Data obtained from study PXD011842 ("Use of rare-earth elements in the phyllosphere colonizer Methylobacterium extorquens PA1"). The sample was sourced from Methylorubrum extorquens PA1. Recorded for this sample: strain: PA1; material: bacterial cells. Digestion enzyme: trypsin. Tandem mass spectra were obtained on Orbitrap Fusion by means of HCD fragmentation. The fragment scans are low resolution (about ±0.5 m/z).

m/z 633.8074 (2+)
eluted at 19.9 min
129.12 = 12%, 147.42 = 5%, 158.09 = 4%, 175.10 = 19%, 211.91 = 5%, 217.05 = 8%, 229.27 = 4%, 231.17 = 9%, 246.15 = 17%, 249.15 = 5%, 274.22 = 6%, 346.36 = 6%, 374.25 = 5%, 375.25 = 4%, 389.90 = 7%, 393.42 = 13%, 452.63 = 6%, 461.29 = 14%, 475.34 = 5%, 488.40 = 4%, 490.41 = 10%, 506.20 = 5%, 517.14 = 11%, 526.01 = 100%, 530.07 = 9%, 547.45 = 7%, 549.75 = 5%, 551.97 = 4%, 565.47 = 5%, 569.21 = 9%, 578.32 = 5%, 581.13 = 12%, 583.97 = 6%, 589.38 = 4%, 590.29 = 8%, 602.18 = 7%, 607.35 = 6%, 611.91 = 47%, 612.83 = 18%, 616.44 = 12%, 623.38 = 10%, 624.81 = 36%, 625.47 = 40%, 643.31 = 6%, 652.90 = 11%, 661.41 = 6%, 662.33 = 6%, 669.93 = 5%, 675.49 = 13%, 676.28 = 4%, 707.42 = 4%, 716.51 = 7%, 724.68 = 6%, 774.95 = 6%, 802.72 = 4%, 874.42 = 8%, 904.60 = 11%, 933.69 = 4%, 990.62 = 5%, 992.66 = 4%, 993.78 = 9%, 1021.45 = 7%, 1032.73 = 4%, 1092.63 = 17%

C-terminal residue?
R (arginine).

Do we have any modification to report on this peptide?
No reportable modification.

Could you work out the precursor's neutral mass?
1265.600 Da, obtained as 2 × (m/z − 1.00728).

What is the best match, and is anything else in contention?
* TDEAARTEFAR: 99%

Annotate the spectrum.
y9 2+ = 526.01, p-H2O 2+ = 624.81, y1 = 175.10, b10 = 1092.63, y2 = 246.15, y8 2+ = 461.29, y3 = 393.42, y5 = 623.38, b8 = 874.42, b2 = 217.05, b9 = 1021.45, y1-NH3 = 158.09

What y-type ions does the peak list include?
y1, y2, y3, y5, y8 and y9.

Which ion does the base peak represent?
That's y9 2+ at m/z 526.01, in other words the last 9 residues (EAARTEFAR), charge 2+.

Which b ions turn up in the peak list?
b2, b8, b9 and b10.